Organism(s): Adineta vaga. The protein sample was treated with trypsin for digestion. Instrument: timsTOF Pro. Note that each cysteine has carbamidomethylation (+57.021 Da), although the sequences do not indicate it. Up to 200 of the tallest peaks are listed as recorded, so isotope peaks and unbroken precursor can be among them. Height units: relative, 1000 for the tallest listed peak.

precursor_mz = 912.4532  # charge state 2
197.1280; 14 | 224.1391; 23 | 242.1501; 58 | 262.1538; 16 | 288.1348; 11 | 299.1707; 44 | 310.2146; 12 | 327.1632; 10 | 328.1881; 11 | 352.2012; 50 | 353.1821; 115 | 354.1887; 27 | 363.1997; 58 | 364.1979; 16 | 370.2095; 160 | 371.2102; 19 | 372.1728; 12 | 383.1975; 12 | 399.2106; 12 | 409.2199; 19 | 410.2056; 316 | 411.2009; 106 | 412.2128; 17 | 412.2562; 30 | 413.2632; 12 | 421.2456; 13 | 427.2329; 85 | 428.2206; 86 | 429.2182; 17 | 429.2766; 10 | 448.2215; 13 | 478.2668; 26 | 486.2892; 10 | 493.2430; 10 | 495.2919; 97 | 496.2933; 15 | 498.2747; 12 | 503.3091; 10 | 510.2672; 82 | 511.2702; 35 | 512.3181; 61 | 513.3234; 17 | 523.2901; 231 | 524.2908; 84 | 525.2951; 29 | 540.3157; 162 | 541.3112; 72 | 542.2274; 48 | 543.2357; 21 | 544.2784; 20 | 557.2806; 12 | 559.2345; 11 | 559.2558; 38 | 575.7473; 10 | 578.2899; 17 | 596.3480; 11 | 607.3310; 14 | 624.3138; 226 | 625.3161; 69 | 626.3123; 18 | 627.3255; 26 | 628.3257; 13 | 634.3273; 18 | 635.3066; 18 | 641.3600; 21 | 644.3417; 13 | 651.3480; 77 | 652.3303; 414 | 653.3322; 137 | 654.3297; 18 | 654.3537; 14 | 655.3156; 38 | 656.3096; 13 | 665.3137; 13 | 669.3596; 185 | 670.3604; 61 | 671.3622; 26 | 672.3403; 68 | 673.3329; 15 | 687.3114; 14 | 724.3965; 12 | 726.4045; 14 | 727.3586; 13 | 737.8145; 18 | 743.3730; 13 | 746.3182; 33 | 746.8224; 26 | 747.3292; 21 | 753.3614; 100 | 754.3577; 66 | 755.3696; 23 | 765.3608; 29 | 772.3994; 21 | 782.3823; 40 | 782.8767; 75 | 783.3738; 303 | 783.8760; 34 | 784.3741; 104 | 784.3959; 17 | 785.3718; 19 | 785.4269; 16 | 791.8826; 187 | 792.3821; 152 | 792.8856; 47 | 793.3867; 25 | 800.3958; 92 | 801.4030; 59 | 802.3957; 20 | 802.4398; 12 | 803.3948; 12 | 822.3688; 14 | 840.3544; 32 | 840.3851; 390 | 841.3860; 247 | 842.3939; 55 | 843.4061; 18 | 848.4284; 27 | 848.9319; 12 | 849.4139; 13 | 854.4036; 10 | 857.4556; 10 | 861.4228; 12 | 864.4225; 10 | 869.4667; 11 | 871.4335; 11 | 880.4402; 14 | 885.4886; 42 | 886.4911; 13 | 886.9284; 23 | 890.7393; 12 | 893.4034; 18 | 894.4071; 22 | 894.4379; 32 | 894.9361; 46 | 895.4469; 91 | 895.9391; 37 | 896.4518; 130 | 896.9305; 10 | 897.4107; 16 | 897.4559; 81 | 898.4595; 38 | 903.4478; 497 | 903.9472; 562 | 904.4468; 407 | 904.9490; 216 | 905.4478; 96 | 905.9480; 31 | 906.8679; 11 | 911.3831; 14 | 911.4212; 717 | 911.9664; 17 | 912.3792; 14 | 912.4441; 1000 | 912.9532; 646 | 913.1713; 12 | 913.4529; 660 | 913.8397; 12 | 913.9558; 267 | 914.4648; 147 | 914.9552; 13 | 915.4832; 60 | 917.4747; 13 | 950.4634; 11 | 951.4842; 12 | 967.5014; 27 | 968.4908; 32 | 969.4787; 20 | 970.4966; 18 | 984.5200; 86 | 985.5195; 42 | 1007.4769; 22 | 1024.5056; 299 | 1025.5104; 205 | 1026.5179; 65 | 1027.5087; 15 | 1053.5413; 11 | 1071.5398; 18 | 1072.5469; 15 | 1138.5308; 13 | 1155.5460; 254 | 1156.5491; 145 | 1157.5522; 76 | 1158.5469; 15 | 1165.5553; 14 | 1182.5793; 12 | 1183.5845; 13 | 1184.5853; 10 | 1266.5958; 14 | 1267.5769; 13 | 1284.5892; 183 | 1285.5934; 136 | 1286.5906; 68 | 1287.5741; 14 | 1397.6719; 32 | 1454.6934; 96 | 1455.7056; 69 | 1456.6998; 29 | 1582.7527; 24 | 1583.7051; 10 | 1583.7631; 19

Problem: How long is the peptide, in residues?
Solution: It has 16 residues.

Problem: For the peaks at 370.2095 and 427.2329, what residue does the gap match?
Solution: The spacing of 57.0234 matches glycine (G), whose residue mass is 57.0215.

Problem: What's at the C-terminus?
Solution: Arginine, symbol R.

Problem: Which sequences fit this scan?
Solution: QIQGLEMIASENFTSR - 99%

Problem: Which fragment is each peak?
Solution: 903.95 [precursor-H2O(2+) 13C] | 903.45 [precursor-H2O(2+)] | 652.33 [b6-NH3] | 904.45 [precursor-H2O(2+) 13C2] | 840.39 [y7] | 410.21 [b4-NH3] | 783.37 [b7-NH3] | 1024.51 [y9] | 1155.55 [y10] | 841.39 [y7 13C] | 523.29 [b5-NH3] | 624.31 [y5] | 904.95 [precursor-H2O(2+) 13C3] | 1025.51 [y9 13C] | 791.88 [y14(2+)] | 669.36 [b6] | 1284.59 [y11] | 540.32 [b5] | 370.21 [b3] | 792.38 [y14(2+) 13C] | 1156.55 [y10 13C] | 653.33 [b6-NH3 13C] | 1285.59 [y11 13C] | 896.45 [b8-NH3] | 353.18 [b3-NH3] | 784.37 [b7-NH3 13C] | 753.36 [y6] | 1454.69 [y13] | 800.40 [b7] | 984.52 [b9] | 427.23 [b4] | 524.29 [b5-NH3 13C] | 510.27 [y4] | 897.46 [b8-NH3 13C] | 651.35 [b6-H2O] | 1157.55 [y10 13C2] | 782.88 [y14-H2O(2+)] | 625.32 [y5 13C] | 1455.71 [y13 13C] | 1286.59 [y11 13C2] | 754.36 [y6 13C] | 1026.52 [y9 13C2] | 512.32 [a5] | 670.36 [b6 13C] | 801.40 [b7 13C] | 242.15 [b2] | 363.20 [y3] | 842.39 [y7 13C2] | 352.20 [b3-H2O] | 792.89 [y14(2+) 13C2] | 299.17 [internal-IQG] | 985.52 [b9 13C] | 782.38 [b7-H2O] | 898.46 [b8-NH3 13C2] | 511.27 [y4 13C] | 1397.67 [y12] | 412.26 [internal-IQGL] | 1456.70 [y13 13C2] | 525.30 [b5-NH3 13C2] | 967.50 [b9-NH3] | 848.43 [y15(2+)] | 354.19 [b3-NH3 13C] | 671.36 [b6 13C2] | 793.39 [y14(2+) 13C3] | 1582.75 [y14] | 224.14 [b2-H2O] | 894.41 [y8-NH3] | 1007.48 [y9-NH3] | 772.40 [a7] | 641.36 [a6] | 409.22 [b4-H2O] | 1583.76 [y14 13C] | 371.21 [b3 13C] | 785.37 [b7-NH3 13C2] | 654.33 [b6-NH3 13C2] | 1071.54 [b10] | 893.40 [y8-H2O] | 513.32 [a5 13C] | 262.15 [y2] | 1072.55 [b10 13C] | 1158.55 [y10 13C3] | 822.37 [y7-H2O] | 1267.58 [y11-NH3] | 1138.53 [y10-NH3] | 1183.58 [b11-H2O 13C] | 413.26 [internal-IQGL 13C] | 848.93 [y15(2+) 13C] | 1182.58 [b11-H2O] | 1053.54 [b10-H2O] | 493.24 [y4-NH3] | 1184.59 [b11-H2O 13C2]